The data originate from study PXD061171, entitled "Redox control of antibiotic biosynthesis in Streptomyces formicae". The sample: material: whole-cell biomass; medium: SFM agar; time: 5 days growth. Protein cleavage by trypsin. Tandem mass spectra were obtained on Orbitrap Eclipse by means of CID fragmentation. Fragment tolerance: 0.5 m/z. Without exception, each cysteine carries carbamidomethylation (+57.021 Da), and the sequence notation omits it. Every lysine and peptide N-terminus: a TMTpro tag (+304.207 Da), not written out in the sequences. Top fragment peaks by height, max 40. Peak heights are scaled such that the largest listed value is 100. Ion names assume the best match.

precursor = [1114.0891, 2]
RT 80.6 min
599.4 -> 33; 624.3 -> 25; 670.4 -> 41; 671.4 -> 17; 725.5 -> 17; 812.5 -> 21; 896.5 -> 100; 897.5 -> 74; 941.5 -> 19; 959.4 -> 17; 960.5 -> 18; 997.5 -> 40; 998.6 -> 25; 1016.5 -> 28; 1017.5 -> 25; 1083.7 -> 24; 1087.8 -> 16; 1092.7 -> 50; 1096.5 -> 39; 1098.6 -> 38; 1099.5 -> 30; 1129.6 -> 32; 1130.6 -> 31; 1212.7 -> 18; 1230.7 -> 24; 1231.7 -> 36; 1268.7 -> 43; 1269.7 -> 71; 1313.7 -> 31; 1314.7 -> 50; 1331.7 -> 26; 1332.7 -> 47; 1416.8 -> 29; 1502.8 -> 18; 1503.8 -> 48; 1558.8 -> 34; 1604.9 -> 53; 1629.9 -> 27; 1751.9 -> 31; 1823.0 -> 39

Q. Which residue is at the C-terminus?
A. R, that is, arginine.

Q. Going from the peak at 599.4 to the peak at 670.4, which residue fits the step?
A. The match is alanine (A): gap 71.0, residue mass 71.0.

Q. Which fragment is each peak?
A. 599.4 y7, 670.4 y8 +A, 896.5 y10 +PE, 997.5 y11 +T, 1098.6 y12 +T, 1268.7 y14 +GL, 1502.8 y16 +SF, 624.3 b3 +TAF, 725.5 b4 +T, 812.5 b5 +S, 959.4 b6 +F, 1016.5 b7 +G, 1129.6 b8 +L, 1230.7 b9 +T, 1331.7 b10 +T, 941.5 b6-H2O, 1212.7 b9-H2O, 1313.7 b10-H2O, 671.4 y8 isotope, 897.5 y10 isotope, 1099.5 y12 isotope

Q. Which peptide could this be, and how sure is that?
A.
1) TAFTSFGLTTPEAPAGAAGR - secure, 99%

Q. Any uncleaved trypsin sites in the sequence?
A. There are none.